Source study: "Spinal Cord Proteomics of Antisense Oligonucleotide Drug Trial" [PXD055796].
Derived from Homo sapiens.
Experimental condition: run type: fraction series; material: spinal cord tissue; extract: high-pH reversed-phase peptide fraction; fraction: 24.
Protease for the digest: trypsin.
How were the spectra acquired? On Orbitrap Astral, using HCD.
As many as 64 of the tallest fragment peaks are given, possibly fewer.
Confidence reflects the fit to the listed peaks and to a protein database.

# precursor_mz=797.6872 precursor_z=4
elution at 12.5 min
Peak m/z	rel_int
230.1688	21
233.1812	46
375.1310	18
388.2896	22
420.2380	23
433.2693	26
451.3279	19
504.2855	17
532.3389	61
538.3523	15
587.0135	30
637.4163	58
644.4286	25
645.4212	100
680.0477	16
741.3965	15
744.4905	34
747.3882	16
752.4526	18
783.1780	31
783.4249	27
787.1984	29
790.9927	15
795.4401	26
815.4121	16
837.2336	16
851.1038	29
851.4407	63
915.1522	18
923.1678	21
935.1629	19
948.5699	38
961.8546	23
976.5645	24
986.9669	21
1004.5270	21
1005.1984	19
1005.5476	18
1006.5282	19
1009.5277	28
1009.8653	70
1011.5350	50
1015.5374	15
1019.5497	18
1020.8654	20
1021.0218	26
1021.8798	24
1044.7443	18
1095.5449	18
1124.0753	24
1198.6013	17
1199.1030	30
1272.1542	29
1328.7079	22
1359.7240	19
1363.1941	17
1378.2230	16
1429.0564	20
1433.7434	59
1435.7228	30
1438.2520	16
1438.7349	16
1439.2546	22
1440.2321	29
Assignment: not identified